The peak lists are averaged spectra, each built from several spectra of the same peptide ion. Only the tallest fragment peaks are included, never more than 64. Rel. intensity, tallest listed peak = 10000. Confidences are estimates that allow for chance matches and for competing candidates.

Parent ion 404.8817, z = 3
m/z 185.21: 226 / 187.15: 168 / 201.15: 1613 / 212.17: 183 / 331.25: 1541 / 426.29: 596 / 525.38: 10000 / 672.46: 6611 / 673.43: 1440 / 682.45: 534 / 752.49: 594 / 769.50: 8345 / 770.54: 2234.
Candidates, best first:
#1 C[+57.0215]LGIPFHNVR	0.90
PTMs: carbamidomethylation on C1
Chemical formula: C54H85N17O13S
Calculated monoisotopic mass: 1211.6233 Da
Protein match: Indole-3-acetaldehyde oxidase (AO1, O23887)
Fragment matches: 525.38 = y4+; 672.46 = y5+ +F; 769.50 = y6+ +P; 331.25 = b3+ +C[+57.0215]LG; 752.49 = y6-NH3+; 426.29 = b4-H2O+; 673.43 = y5+ 13C; 770.54 = y6+ 13C

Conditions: Species sampled: Zea mays. The peptide ions were fragmented by HCD. Fragment tolerance: 0.5 m/z.